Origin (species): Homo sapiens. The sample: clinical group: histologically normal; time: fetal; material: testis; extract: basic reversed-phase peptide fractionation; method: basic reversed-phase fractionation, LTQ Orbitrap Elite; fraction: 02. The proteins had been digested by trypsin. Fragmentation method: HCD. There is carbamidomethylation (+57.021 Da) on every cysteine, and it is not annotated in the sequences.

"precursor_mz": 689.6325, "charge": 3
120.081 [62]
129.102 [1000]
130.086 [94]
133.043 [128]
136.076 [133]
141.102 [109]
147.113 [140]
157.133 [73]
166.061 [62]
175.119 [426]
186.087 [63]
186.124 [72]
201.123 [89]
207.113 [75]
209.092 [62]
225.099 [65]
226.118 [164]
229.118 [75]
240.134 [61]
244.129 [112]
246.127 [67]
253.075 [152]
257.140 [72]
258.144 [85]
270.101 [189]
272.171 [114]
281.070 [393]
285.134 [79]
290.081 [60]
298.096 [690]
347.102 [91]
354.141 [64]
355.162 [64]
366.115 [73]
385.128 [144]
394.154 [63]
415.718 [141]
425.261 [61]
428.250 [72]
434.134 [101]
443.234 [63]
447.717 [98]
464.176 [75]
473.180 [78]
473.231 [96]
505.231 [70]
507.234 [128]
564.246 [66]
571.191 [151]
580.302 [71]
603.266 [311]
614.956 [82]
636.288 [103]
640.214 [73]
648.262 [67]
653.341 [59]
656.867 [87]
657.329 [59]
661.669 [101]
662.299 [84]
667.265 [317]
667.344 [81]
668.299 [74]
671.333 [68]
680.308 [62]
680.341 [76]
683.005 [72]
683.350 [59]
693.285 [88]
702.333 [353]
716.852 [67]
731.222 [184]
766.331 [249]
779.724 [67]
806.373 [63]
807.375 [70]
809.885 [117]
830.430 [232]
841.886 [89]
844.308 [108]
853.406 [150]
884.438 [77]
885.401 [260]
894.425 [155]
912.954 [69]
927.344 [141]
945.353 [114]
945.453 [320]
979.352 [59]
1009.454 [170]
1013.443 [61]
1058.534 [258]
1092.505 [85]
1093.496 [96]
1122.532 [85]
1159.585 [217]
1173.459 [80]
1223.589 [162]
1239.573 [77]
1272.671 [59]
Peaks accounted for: 175.119 (y1 +R), 507.234 (y4 +NM(ox)A), 667.265 (y5 +C), 766.331 (y6 +V), 894.425 (y7 +K), 447.717 (y7²⁺), 1009.454 (y8 +D), 505.231 (y8²⁺), 1122.532 (y9 +L), 1223.589 (y10 +T), 841.886 (y14²⁺), 885.401 (y15²⁺ +S), 636.288 (y16³⁺ +H), 298.096 (b2 +CH), 385.128 (b3 +S), 571.191 (b5 +GE), 731.222 (b6 +C), 366.115 (b6²⁺), 844.308 (b7 +I), 945.353 (b8 +T), 473.180 (b8²⁺), 1173.459 (b10 +LD), 443.234 (y4-CH4SO), 603.266 (y5-CH4SO), 702.333 (y6-CH4SO), 830.430 (y7-CH4SO), 415.718 (y7-CH4SO²⁺), 945.453 (y8-CH4SO), 473.231 (y8-CH4SO²⁺), 1058.534 (y9-CH4SO), 1159.585 (y10-CH4SO), 1272.671 (y11-CH4SO), 809.885 (y14-CH4SO²⁺), 853.406 (y15-CH4SO²⁺), 927.344 (b8-H2O), 464.176 (b8-H2O²⁺), 133.043 (a1), 270.101 (a2), 668.299 (precursor-CH4SO³⁺), 347.102 (int. GEC), 434.134 (int. SGEC)
Assignment: CHSGECITLDKVCNM(ox)AR - very strong, 99%
Mods: oxidation on M15; Molecular formula: C80H135N27O29S4; Calculated monoisotopic mass: 2065.8802 Da; Mass error: -2.2 ppm; Backbone bonds with an ion: 13 of 16; From protein: Low-density lipoprotein receptor (LDLR, P01130); Location: 284-300; Organism: Homo sapiens; Observed mass: 2065.876 Da; Stretches of unproven order: G4-E5, N14-A16